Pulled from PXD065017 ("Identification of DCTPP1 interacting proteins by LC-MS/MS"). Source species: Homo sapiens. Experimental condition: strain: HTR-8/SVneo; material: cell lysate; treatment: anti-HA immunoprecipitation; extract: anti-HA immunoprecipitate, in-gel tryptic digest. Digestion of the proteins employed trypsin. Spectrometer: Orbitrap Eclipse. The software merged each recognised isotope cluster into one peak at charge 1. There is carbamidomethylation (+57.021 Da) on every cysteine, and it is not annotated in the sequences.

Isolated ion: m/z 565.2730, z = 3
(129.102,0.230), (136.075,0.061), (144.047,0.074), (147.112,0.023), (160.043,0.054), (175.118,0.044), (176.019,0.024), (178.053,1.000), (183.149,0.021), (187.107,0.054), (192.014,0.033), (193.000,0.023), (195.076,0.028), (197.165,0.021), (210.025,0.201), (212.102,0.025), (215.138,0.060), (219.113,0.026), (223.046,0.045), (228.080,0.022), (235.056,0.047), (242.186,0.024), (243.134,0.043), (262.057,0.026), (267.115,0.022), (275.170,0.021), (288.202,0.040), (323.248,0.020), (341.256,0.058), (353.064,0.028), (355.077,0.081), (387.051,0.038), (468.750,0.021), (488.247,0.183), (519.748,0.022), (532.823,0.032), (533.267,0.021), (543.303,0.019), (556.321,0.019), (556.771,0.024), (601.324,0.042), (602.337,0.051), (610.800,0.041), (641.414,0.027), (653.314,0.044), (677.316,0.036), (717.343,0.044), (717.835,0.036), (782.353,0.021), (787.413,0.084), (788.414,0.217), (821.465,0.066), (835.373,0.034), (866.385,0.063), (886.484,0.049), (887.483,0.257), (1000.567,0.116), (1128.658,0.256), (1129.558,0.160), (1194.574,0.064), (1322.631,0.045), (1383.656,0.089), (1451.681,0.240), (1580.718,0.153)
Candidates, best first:
1. LEEQEEDTFRELR (high)
Formula: C71H112N20O28
Precursor mass error: +1.0 ppm
Source protein: ATPase family AAA domain-containing protein 2 (ATAD2, Q6PL18)
Location: 978-990
Neutral mass: 1692.797 Da
Stretches of unproven order: T8-E11
Peak annotations:
mz,ion
1451.681,y11
1580.718,y12
821.465,y6
1194.574,y9
215.138,a2
1322.631,y10
653.314,y10-NH3++
175.118,y1
717.343,y11-H2O++
243.134,b2
288.202,y2
717.835,y11-NH3++
468.750,y7++
533.267,y8++
782.353,y12-NH3++
556.321,y4-NH3